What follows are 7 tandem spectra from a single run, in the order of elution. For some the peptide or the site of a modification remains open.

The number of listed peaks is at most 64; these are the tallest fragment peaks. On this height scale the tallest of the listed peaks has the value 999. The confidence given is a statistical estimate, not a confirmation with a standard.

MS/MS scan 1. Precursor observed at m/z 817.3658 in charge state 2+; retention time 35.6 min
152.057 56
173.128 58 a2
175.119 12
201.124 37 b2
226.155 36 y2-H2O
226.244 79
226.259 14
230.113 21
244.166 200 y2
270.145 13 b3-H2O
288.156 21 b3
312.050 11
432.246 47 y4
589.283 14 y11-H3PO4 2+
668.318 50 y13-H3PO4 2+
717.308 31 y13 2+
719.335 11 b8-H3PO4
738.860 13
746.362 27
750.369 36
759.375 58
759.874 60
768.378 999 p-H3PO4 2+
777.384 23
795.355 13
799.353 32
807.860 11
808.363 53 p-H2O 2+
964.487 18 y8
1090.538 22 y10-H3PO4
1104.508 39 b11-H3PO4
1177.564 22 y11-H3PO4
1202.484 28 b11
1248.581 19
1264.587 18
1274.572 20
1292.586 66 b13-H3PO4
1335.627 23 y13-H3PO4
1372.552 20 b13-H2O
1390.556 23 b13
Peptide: SLSASGS[Phospho]FRNDSTPK
ID confidence: 0.60
Next best: SLSAS[Phospho]GSFRNDSTPK, 0.40
Localization is not certain.
Observed mass: 1632.717 Da

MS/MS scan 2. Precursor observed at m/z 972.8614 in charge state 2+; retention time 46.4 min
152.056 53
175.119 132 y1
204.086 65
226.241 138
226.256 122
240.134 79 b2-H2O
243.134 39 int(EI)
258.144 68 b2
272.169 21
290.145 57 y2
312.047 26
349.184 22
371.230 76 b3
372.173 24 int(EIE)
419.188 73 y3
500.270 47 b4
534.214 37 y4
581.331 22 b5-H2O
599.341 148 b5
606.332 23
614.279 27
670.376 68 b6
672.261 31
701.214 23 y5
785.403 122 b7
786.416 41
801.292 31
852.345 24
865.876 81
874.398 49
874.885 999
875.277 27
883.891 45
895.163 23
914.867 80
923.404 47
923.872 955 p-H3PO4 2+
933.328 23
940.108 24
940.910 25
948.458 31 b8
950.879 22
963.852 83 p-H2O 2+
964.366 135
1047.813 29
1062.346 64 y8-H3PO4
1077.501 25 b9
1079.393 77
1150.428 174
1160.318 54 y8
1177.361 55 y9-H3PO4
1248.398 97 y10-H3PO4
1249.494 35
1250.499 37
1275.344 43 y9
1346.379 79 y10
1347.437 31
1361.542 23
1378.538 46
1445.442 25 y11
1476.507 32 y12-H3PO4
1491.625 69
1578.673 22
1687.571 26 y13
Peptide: KEIEVADYES[Phospho]S[Phospho]DEDR
ID confidence: 0.98
Next best: none close
Mods: phosphorylation on S10 and phosphorylation on S11; Theoretical neutral mass: 1943.7075 Da; Observed mass: 1943.708 Da

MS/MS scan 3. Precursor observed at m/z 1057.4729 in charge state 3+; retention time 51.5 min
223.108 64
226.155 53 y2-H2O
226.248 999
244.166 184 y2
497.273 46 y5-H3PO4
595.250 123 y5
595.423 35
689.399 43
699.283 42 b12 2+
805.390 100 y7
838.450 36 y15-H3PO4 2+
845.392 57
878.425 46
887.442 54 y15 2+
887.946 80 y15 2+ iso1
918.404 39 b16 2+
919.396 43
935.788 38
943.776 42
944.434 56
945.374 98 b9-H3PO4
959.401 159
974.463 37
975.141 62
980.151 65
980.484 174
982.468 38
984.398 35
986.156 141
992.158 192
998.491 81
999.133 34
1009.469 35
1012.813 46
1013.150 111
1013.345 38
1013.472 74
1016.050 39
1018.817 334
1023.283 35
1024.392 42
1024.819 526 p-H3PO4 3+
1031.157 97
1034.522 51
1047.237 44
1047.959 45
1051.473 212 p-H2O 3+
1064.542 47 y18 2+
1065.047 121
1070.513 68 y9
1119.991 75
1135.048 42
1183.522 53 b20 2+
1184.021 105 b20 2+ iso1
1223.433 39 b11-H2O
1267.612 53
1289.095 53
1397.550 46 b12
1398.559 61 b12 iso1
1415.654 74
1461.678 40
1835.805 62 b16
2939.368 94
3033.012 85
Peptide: S[Phospho]YNGTDHSTPTRPIIDQHHQPLPSS[Phospho]PK
ID confidence: 0.45
Next best: SYNGTDHST[Phospho]PTRPIIDQHHQPLPSS[Phospho]PK, 0.15; SYNGTDHS[Phospho]TPTRPIIDQHHQPLPSS[Phospho]PK, 0.10; SYNGT[Phospho]DHSTPTRPIIDQHHQPLPSS[Phospho]PK, 0.05
Localization is not certain.
Observed mass: 3169.397 Da

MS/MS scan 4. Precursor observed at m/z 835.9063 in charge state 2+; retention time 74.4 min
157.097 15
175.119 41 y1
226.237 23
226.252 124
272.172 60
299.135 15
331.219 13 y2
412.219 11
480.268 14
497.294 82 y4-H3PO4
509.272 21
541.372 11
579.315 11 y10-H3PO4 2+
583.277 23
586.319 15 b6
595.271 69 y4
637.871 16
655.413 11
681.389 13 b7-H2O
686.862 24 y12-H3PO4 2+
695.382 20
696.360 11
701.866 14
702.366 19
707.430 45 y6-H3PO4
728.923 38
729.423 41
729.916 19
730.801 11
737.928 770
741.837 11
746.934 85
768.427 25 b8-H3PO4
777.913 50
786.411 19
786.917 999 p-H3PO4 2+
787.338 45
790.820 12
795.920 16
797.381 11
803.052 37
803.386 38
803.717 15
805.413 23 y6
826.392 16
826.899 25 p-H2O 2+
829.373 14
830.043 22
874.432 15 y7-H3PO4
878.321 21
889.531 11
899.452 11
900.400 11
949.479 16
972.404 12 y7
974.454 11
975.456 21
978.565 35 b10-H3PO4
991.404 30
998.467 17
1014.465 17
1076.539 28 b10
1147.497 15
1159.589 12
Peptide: LSSQGLLS[Phospho]PIPS[Phospho]RR
ID confidence: 0.99
Next best: none close
Mods: phosphorylation on S8 and phosphorylation on S12; Theoretical neutral mass: 1669.7954 Da; Observed mass: 1669.798 Da

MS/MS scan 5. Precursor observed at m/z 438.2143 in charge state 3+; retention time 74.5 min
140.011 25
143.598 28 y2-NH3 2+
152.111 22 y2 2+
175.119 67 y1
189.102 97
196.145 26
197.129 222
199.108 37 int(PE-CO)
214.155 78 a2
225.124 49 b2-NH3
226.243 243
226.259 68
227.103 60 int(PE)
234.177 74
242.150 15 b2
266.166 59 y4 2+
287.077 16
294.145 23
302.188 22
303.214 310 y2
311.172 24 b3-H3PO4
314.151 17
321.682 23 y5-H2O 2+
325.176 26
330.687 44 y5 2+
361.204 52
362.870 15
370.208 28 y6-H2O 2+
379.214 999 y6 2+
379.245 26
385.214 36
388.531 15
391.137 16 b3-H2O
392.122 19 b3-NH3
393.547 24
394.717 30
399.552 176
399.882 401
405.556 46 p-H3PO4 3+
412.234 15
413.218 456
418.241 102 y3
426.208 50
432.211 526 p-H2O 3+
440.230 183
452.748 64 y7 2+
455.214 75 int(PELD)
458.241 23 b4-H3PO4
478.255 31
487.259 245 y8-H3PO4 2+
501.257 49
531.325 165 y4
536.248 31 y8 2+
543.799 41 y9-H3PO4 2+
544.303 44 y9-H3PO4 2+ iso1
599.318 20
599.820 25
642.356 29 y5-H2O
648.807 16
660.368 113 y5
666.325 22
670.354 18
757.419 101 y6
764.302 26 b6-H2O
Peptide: QLS[Phospho]FPELDKR
ID confidence: 0.99
Next best: none close
Mods: phosphorylation on S3; Theoretical neutral mass: 1311.6224 Da; Observed mass: 1311.621 Da

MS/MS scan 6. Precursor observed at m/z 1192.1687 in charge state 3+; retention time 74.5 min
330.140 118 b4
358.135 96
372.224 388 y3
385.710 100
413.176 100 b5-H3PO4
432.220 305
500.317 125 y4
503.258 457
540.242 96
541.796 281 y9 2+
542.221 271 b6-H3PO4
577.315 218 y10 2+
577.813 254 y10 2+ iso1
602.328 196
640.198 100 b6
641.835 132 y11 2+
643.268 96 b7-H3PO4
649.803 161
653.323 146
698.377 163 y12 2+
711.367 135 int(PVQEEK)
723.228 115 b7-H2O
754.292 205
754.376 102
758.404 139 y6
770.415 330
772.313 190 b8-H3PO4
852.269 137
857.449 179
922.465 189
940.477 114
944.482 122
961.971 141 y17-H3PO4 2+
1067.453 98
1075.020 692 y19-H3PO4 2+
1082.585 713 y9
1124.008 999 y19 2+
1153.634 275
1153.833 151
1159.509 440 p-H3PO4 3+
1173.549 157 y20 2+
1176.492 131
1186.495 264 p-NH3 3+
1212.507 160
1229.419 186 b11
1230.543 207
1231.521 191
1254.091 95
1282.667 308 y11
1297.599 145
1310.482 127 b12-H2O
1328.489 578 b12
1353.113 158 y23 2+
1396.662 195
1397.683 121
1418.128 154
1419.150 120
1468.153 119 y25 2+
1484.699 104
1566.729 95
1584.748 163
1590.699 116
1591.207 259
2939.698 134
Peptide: TGGNT[Phospho]ETETEEVPEAS[Phospho]EEEIEAPVQEEKPQK
ID confidence: 0.85
Next best: T[Phospho]GGNTETETEEVPEAS[Phospho]EEEIEAPVQEEKPQK, 0.10
Localization is not certain.
Mods: phosphorylation on T5 and phosphorylation on S16; Theoretical neutral mass: 3573.4808 Da; Observed mass: 3573.484 Da

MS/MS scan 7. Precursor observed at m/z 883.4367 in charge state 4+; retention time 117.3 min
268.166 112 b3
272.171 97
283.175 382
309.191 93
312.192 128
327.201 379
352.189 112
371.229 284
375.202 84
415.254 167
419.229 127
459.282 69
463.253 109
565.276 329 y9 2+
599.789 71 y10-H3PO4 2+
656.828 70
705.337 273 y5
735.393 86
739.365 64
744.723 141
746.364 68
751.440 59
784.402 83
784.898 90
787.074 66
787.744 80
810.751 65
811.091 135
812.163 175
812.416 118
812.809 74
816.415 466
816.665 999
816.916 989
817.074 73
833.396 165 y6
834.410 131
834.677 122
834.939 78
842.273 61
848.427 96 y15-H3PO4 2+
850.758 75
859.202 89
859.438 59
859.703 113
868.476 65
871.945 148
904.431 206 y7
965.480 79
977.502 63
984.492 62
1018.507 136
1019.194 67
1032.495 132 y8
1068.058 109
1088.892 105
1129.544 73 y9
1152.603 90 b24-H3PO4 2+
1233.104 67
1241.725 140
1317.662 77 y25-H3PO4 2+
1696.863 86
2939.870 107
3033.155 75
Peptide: VAPLTGPYGLAGDFAGHLPSSILS[Phospho]PQAQGFYYR
ID confidence: 0.85
Next best: none close
Mods: phosphorylation on S24; Theoretical neutral mass: 3529.7072 Da; Observed mass: 3529.718 Da

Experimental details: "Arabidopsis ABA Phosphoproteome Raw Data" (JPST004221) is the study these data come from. The origin of the sample is Arabidopsis thaliana. Experimental condition: strain: Col-0; genotype: wild type; material: root; treatment: abscisic acid (ABA); dose: 50 µM; time: 0 min; extract: phosphopeptide enrichment (HAMMOC). The proteins underwent trypsin digestion. Mass spectrometer Q Exactive, fragmentation HCD.